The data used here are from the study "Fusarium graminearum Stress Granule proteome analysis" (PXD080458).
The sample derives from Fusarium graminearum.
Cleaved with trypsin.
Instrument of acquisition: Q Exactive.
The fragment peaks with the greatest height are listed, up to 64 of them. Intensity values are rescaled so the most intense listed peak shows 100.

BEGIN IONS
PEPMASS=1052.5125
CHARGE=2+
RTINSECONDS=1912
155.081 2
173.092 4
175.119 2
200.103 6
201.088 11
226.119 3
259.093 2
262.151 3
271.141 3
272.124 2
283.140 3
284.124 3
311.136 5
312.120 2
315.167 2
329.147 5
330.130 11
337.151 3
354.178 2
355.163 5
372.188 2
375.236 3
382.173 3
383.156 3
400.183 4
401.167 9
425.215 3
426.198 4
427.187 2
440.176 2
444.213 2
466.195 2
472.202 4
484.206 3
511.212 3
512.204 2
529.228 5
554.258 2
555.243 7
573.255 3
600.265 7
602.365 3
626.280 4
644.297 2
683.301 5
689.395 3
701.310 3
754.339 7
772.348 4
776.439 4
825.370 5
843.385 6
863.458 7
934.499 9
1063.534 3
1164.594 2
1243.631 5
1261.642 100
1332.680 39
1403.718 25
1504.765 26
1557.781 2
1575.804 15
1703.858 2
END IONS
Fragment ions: 175.119 -> y1 +R; 262.151 -> y2 +S; 375.236 -> y3 +L; 602.365 -> y6 +GGI; 689.395 -> y7 +S; 863.458 -> y9 +SS; 934.499 -> y10 +A; 1063.534 -> y11 +E; 1164.594 -> y12 +T; 1261.642 -> y13 +P; 1332.680 -> y14 +A; 1403.718 -> y15 +A; 1504.765 -> y16 +T; 1575.804 -> y17 +A; 1703.858 -> y18 +Q; 201.088 -> b2 +AE; 330.130 -> b3 +E; 401.167 -> b4 +A; 529.228 -> b5 +Q; 600.265 -> b6 +A; 701.310 -> b7 +T; 772.348 -> b8 +A; 843.385 -> b9 +A; 1243.631 -> y13-H2O; 1557.781 -> y17-H2O; 312.120 -> b3-H2O; 383.156 -> b4-H2O; 511.212 -> b5-H2O; 512.204 -> b5-NH3; 683.301 -> b7-H2O; 754.339 -> b8-H2O; 825.370 -> b9-H2O; 173.092 -> a2; 200.103 -> internal AQ; 259.093 -> internal EE; 271.141 -> internal AQA; 311.136 -> internal EAQ-H2O; 315.167 -> internal ATAA; 329.147 -> internal EAQ; 372.188 -> internal AQAT; 400.183 -> internal EAQA; 573.255 -> internal PTEASS
Call: AEEAQATAAPTEASSSGGILSR
Posterior probability: 0.99
PTMs: none | Calculated mass: 2103.0080 Da | Precursor error: +1.2 ppm | Share of listed intensity explained: 85% | Bonds covered: 17 of 21 | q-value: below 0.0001 | Protein: HIG1 domain-containing protein (FUG_LOCUS392065, A0A2H3G4D1) | Order taken from the database: A1-E2, G17-I19